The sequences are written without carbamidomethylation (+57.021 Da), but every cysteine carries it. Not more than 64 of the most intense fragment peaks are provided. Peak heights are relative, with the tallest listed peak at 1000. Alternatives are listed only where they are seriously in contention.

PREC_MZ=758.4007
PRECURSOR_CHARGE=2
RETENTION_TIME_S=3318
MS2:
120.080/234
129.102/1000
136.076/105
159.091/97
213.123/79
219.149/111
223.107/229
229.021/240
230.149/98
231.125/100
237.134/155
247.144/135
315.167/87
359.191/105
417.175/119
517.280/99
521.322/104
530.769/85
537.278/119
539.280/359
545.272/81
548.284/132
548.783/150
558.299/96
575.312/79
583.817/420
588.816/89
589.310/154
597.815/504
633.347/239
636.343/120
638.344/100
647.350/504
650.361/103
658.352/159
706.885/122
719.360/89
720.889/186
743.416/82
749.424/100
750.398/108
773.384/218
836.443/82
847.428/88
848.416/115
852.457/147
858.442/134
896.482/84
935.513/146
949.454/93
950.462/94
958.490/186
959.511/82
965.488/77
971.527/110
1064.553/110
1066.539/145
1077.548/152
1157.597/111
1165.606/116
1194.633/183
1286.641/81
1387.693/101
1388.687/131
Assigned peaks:
223.107 y2
558.299 y5
743.416 y7
858.442 y8
971.527 y9
1157.597 y10
1286.641 y11
1387.693 y12
230.149 b2
359.191 b3
545.272 b4
658.352 b5
773.384 b6
958.490 b8
548.284 b9²⁺
1194.633 b10
597.815 b10²⁺
647.350 b11²⁺
720.889 b12²⁺
213.123 b2-NH3
1077.548 b9-H2O
539.280 b9-H2O²⁺
588.816 b10-H2O²⁺
589.310 b10-NH3²⁺
638.344 b11-H2O²⁺
219.149 internal-VF-CO
237.134 internal-HV
247.144 internal-VF
417.175 internal-TEW
120.080 F immonium
159.091 W immonium
548.783 b9²⁺ iso1
1388.687 y12 iso1
Proposed peptide: KTEWLDGKHVVFG
Certainty: 99%
Elemental formula: C71H106N18O19
Monoisotopic mass: 1514.7882 Da
Matched intensity: 53%
Backbone bonds with an ion: 11 of 12
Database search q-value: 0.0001
Organism: Homo sapiens
Observed mass: 1514.787 Da

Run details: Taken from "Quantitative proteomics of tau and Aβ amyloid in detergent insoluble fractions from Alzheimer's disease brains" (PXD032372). The sample was taken from Homo sapiens. Sample details: material: frontal cortex; clinical group: Alzheimer's disease. Protease: Lys-N. How were the spectra acquired? On Orbitrap Eclipse, using HCD.